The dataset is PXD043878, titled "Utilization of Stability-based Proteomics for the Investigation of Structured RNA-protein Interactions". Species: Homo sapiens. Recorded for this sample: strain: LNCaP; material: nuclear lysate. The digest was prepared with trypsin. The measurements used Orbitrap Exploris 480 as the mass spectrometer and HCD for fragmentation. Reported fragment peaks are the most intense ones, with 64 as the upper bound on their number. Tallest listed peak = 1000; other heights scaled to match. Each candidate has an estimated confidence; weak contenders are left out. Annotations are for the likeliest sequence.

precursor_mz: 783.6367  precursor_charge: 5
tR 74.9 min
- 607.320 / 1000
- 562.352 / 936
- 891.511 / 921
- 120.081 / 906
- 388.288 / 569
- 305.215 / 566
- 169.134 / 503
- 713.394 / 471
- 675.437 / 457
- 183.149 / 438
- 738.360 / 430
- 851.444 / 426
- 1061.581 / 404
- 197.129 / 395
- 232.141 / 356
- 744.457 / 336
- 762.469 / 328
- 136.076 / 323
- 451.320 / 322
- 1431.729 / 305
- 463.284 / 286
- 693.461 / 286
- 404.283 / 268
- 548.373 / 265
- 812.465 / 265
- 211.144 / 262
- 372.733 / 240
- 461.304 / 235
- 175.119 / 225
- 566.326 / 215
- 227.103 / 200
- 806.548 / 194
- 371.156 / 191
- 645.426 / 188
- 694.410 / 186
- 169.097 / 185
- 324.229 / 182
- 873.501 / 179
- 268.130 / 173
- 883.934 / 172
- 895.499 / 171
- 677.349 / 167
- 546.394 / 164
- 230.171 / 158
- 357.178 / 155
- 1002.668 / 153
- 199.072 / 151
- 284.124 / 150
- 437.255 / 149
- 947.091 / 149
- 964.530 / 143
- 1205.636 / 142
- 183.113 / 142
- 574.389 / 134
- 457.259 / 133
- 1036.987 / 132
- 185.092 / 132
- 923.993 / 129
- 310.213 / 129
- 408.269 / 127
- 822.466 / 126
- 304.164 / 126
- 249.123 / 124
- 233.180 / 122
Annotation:
y5	607.320
b3	562.352
b6	891.511
immonium F	120.081
tag ion	305.215
int(PV-CO)	169.134
b4	675.437
int(PI-CO)	183.149
y6	738.360
y7	851.444
y9	1061.581
int(PV)	197.129
b5-H2O	744.457
b5	762.469
immonium Y	136.076
y13	1431.729
b2	463.284
int(FLK(+304.21))	693.461
int(PI)	211.144
y1	175.119
int(EP)	227.103
int(LFLK(+304.21))	806.548
int(PEGS)	371.156
int(AP)	169.097
int(PIL)	324.229
b6-H2O	873.501
int(LK(+304.21))	546.394
int(PSTA)	357.178
int(PVLFLK(+304.21))	1002.668
int(PEG)	284.124
b12 2+	947.091
y8	964.530
y11	1205.636
int(PS)	185.092
int(PVL)	310.213
y5 2+	304.164
Proposed peptide: (+304.21)-SAVLSEPVLFLK(+304.21)PSTAYAPEGSPILMPAYTR - strong
Modified residues: a TMTpro tag on the N-terminus and a TMTpro tag on K12 | Molecular formula: C169[13C]14H291N37[15N]4O50S | Calculated mass: 3913.1560 Da | Explained intensity: 68% | Bond coverage: 14 of 30 | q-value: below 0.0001 | Protein: Oxaloacetate tautomerase FAHD1, mitochondrial (FAHD1, Q6P587) | Protein positions: 33-63 | Organism: Homo sapiens | Observed mass: 3913.147 Da